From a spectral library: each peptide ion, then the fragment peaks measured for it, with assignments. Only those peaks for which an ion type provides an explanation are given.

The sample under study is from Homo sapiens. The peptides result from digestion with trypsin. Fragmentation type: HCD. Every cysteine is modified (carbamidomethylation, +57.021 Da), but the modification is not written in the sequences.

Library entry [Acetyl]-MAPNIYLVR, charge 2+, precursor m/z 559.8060
```text
104.054,200 imm. M
136.076,217 imm. Y
141.102,149 internal AP-CO
146.064,422 a1
158.093,60 y1-NH3
169.098,59 internal AP
174.059,630 b1
175.119,597 y1
184.108,141 internal PN-CO
200.139,116 internal NI-CO
212.103,999 internal PN
227.085,49 b2-H2O
228.135,144 internal NI
245.096,66 b2
249.161,58 internal IY-CO
257.161,111 y2-NH3
274.188,199 y2
277.155,103 internal IY
283.141,82 internal APN
325.187,299 internal PNI
370.245,77 y3-NH3
387.272,448 y3
391.198,80 internal NIY
429.248,50 y7-NH3 2+
437.762,144 y7 2+
488.252,96 internal PNIY
533.311,65 y4-NH3
550.336,948 y4
601.336,52 internal PNIYL
663.420,647 y5
760.437,182 y6-NH3
777.463,946 y6
857.492,72 y7-NH3
874.516,805 y7
945.555,148 y8
```
Match confidence: 0.99